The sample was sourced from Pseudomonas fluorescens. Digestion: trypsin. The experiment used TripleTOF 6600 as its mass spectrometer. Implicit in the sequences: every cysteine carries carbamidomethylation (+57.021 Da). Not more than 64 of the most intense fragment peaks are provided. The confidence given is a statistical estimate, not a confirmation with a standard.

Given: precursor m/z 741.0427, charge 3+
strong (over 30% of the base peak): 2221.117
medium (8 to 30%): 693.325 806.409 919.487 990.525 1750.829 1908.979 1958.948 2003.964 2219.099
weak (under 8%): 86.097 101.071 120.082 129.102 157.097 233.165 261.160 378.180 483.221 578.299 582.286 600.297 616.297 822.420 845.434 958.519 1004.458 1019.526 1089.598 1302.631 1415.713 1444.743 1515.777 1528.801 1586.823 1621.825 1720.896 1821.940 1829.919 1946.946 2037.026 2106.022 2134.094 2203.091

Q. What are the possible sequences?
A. SPQSTVSMADKVALIDSLCAK
Reliability: 99%

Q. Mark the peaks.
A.
mz,ion
378.180,y3
578.299,y5
693.325,y6
806.409,y7
919.487,y8
990.525,y9
1089.598,y10
1621.825,y15
1720.896,y16
1821.940,y17
1908.979,y18
2037.026,y19
2134.094,y20
600.297,b6
616.297,b12++
1302.631,b13
1415.713,b14
1528.801,b15
822.420,b16++
2003.964,b19
129.102,y1-H2O
483.221,b5-H2O
582.286,b6-H2O
157.097,a2
2221.117,prec
86.097,imm L/I
101.071,imm Q
Likely co-fragmented peptide: LFENEAAYSHVIELNVDGAK, 3+, precursor 740.37. Ions: b2 261.160, y8 845.434, y9 958.519, y13 1444.743, y14 1515.777, y15 1586.823, y18 1958.948, y19 2106.022